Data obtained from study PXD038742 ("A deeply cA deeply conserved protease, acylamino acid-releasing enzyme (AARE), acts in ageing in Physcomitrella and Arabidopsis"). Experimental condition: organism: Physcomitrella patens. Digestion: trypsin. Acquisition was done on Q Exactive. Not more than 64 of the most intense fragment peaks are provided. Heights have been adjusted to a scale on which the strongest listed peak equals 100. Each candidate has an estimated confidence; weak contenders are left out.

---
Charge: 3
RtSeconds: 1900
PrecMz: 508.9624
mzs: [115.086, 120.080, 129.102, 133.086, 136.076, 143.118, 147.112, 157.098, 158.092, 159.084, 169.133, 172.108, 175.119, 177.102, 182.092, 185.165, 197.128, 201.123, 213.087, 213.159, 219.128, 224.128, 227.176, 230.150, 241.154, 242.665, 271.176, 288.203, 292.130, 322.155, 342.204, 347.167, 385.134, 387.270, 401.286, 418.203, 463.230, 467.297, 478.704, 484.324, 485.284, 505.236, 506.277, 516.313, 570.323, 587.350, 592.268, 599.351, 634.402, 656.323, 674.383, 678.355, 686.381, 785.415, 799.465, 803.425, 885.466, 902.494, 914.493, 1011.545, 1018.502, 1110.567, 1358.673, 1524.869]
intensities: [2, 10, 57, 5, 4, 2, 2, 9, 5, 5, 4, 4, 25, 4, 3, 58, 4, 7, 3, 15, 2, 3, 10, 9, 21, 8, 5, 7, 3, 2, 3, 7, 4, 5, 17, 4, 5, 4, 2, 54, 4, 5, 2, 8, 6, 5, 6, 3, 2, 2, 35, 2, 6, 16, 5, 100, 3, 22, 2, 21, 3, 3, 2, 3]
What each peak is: 129.102: a2+ | 157.098: b2+ | 158.092: y1-NH3+ | 175.119: y1+ | 230.150: a3+ | 242.665: y4++ | 271.176: y2-NH3+ | 288.203: y2+ | 387.270: y3+ | 467.297: y4-NH3+ | 484.324: y4+ | 506.277: y9++ | 570.323: y10++ | 599.351: y5+ | 686.381: y6+ | 799.465: y7+ | 914.493: y8+ | 1011.545: y9+ | 1524.869: parent+
Possible peptides:
* GVTKKPDLSDPVLR, confident, 99%
Modified residues: none | Molecular formula: C67H117N19O21 | Calculated monoisotopic mass: 1523.8671 Da | Precursor mass error: -1.2 ppm | Intensity explained: 35% | Bond coverage: 11 of 13 | Source protein: Cytochrome b6-f complex subunit 4 (petD, Q6YXR5) | Location: 2-15 | Neutral mass: 1523.865 Da | Residues the ladder does not order: G1-V2, T3-K4
Likely co-fragmented peptide: IVESADIIR (2+, m/z 508.29): 213.159: b2+ | 342.204: b3+ | 401.286: y3+ | 516.313: y4+ | 587.350: y5+ | 674.383: y6+ | 803.425: y7+ | 902.494: y8+